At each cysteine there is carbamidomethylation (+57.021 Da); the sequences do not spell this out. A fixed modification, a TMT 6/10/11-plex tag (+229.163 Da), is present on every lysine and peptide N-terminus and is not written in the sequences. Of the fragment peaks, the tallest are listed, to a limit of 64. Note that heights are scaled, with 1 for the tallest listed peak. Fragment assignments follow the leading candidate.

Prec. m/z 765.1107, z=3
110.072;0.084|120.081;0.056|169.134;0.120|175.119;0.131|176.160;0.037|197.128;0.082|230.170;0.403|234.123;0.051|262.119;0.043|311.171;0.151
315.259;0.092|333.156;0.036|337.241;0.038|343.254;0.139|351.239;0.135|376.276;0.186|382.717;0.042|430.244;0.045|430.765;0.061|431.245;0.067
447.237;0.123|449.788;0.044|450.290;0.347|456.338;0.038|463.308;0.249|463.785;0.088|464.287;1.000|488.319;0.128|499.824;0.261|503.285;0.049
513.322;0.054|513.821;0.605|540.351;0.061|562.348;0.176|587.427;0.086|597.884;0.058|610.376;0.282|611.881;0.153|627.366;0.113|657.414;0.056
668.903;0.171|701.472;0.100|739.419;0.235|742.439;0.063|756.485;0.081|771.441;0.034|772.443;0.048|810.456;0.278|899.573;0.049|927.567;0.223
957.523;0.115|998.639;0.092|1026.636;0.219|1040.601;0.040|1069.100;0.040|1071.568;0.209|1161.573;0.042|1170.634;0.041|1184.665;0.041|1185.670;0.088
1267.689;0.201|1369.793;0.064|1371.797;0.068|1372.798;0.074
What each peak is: 464.287 -> b4 2+, 513.821 -> b5 2+, 230.170 -> tag ion, 610.376 -> y3, 810.456 -> y5, 463.308 -> y2, 739.419 -> y4, 927.567 -> b4, 1026.636 -> b5, 1071.568 -> y7, 1267.689 -> y9, 376.276 -> y1, 562.348 -> b6 2+, 668.903 -> b8 2+, 611.881 -> b7 2+, 311.171 -> internal PVN, 351.239 -> b2 2+, 169.134 -> internal VP-CO, 957.523 -> y6, 701.472 -> b2, 998.639 -> a5, 587.427 -> b1, 197.128 -> internal VP, 742.439 -> b9 2+, 120.081 -> Imm-F, 234.123 -> internal NF-CO, 899.573 -> a4, 262.119 -> internal NF, 1170.634 -> y8, 333.156 -> internal NFA
Candidate sequences:
  KNPEVPVNFAEFSK, 0.99
Molecular formula: C98[13C]12H172N21[15N]3O28
Calculated monoisotopic mass: 2292.3087 Da
Bond coverage: 12 of 13
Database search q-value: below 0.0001
Residues the ladder does not order: P3-E4

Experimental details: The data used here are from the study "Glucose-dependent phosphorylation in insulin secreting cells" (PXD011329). Sample origin: Rattus norvegicus. Conditions of this sample: strain: INS-1E; material: cell lysate; medium: Krebs-Ringer bicarbonate HEPES buffer; multiplexed conditions: high glucose 16.7 mM and low glucose 2.5 mM at 5, 30 and 60 min. Proteins were cut into peptides with trypsin. What were the spectra measured on? LTQ Orbitrap Elite.